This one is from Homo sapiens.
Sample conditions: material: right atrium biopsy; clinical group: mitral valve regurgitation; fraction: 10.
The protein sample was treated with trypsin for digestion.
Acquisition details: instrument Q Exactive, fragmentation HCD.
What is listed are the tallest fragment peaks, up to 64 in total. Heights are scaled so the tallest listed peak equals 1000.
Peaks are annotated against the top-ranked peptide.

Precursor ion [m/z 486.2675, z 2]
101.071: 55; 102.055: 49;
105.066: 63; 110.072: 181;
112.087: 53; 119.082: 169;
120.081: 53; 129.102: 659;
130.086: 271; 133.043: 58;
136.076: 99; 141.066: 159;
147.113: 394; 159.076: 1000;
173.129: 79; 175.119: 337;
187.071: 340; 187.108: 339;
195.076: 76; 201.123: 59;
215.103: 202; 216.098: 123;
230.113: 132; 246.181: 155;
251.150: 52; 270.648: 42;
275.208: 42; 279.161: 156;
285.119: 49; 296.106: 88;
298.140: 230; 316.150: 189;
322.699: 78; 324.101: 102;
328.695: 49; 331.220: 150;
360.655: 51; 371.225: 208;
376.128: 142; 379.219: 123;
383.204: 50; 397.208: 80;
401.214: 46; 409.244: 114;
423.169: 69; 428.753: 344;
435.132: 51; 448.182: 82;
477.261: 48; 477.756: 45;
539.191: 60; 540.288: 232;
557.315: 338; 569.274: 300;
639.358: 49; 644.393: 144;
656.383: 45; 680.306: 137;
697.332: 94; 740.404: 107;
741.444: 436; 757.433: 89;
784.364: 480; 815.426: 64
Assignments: y1 (175.12); y2 (331.22); y4 (557.32); y4(2+) (279.16); y5 (656.38); y5(2+) (328.70); y6 (757.43); y6(2+) (379.22); y7(2+) (428.75); b2 (215.10); b3 (316.15); y4-NH3 (540.29); y4-NH3(2+) (270.65); y5-NH3 (639.36); y6-NH3 (740.40); b3-H2O (298.14); b4-H2O (397.21); a2 (187.11); precursor-H2O(2+) (477.26); precursor-NH3(2+) (477.76); internal PER (383.20); imm E (102.06); imm R-NH3 (112.09)
Suggested sequence: DVTVPERR
Certainty: 0.99
Formula: C40H70N14O14 | Monoisotopic mass: 970.5196 Da | Mass error: +0.9 ppm | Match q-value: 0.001 | Protein: Titin (TTN, Q8WZ42) | Organism: Homo sapiens
Probably co-isolated: DASQC(cam)YVK (2+), giving y1 (147.11); b2 (187.07); y2 (246.18); y3 (409.24); y4 (569.27); y5 (697.33); y6 (784.36)